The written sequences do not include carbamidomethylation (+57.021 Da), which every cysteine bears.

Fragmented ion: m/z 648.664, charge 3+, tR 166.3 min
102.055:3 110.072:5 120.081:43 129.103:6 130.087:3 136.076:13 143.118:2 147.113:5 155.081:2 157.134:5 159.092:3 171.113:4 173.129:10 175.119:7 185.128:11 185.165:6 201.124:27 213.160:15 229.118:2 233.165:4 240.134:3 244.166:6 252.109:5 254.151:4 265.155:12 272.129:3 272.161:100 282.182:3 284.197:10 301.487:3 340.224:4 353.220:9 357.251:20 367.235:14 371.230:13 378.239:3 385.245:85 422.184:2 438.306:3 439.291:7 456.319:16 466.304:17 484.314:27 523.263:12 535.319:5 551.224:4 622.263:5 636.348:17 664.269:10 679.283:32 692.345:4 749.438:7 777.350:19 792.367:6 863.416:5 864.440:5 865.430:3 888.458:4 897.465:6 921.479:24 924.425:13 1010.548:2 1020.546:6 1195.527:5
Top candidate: IGPSILNSDLAALGAECSR, good
PTMs: only the fixed ones; Chemical formula: C81H138N24O29S; Theoretical neutral mass: 1942.9782 Da; Species: Gallus gallus; Precursor neutral mass: 1942.970 Da; Stretches of unproven order: I1-G2, P3-D9, C17-S18
Matched peaks: 679.283 -> y6, 175.119 -> y1, 792.367 -> y7, 897.465 -> b9, 622.263 -> y5, 551.224 -> y4, 171.113 -> b2, 102.055 -> imm(E), 143.118 -> a2, 422.184 -> y3, 1010.548 -> b10

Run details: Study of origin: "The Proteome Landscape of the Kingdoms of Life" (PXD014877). The sample: organism: Gallus gallus; fraction: high-pH fraction 7. The proteins had been digested by trypsin. MS2 spectra: HCD, acquired on Q Exactive.